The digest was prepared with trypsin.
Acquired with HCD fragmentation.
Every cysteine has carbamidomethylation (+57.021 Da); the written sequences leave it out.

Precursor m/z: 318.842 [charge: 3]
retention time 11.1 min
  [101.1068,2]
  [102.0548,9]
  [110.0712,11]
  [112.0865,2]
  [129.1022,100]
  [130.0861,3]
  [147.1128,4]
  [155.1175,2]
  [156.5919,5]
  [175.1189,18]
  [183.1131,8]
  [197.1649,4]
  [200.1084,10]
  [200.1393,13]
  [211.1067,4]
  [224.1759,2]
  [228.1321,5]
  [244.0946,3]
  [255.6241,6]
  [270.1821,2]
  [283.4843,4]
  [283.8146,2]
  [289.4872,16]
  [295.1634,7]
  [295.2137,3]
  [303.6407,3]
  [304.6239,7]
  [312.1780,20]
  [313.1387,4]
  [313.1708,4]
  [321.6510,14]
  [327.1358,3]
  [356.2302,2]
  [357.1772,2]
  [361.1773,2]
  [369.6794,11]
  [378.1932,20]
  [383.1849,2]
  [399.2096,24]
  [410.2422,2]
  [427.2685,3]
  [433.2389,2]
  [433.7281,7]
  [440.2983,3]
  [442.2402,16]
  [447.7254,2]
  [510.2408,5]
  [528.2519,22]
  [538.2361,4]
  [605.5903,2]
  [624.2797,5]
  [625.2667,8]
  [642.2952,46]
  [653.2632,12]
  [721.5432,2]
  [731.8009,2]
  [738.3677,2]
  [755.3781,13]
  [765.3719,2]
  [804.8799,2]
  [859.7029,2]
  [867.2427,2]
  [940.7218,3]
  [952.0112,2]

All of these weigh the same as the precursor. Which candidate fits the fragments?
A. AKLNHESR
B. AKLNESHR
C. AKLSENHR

Candidate B, AKLNESHR.

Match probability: 0.99
Peak labels:
- K immonium, 101.11
- E immonium, 102.05
- H immonium, 110.07
- R-NH3 immonium, 112.09
- y2²⁺, 156.59
- y1, 175.12
- b2-NH3, 183.11
- y3²⁺, 200.11
- b2, 200.14
- LN internal, 228.13
- NE internal, 244.09
- y4-H2O²⁺, 255.62
- y7³⁺, 295.16
- b3-H2O, 295.21
- y2, 312.18
- y5-NH3²⁺, 313.14
- y5²⁺, 321.65
- KLN internal, 356.23
- LNE internal, 357.18
- y6-NH3²⁺, 369.68
- y6²⁺, 378.19
- y3, 399.21
- b4-NH3, 410.24
- b4, 427.27
- y7-H2O²⁺, 433.24
- y7-NH3²⁺, 433.73
- y7²⁺, 442.24
- y4-H2O, 510.24
- y4, 528.25
- y5-H2O, 624.28
- y5-NH3, 625.27
- y5, 642.30
- y6, 755.38